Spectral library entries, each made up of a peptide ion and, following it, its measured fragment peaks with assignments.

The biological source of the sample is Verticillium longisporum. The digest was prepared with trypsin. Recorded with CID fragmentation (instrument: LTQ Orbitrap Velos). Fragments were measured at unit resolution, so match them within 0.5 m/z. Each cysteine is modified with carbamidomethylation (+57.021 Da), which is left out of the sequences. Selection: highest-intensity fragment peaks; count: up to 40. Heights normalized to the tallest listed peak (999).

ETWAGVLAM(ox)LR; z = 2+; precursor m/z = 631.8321
288.43 126 y2
398.82 41
417.24 324 b3
418.40 35
435.39 291 y3
470.24 128 b4-H2O
488.21 54 b4
506.39 607 y4
509.40 38
516.88 193 y9^2+
527.09 303
531.60 36
545.23 53 b5
548.68 35
596.74 61
598.15 286
599.66 36
608.43 46
610.45 40
613.17 100
614.16 213
615.96 61
619.55 999 y5
622.02 36
622.96 37 precursor-H2O^2+
644.34 57 b6
704.52 40
705.37 50
718.51 152 y6
739.26 263 b7-H2O
757.21 210 b7
775.54 545 y7
810.26 121
828.42 116 b8
846.55 169 y8
957.31 55
975.47 136 b9
1032.51 34 y9
1070.01 41
1088.42 80 b10
Match confidence: 99%

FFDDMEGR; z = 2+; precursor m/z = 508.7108
175.06 13
232.23 63 y2
267.10 248 a2
295.11 233 b2
317.28 17
361.33 90 y3
362.45 16 y3 iso1
378.41 16
410.14 50 b3
416.18 13
435.53 19
447.38 13
459.90 13
476.85 16
485.95 22
490.34 34
491.24 67
492.33 102 y4
493.83 14
496.38 101
499.08 39
499.73 87 precursor-H2O^2+
500.50 16
525.28 36 b4
607.37 124 y5
608.54 18 y5 iso1
615.76 16
623.36 13
626.32 15
630.51 14
656.04 32 b5
673.59 17
676.59 15
700.27 13
704.44 14
722.32 999 y6
723.41 93 y6 iso1
785.18 30 b6
829.52 13
869.38 83 y7
Match confidence: 99%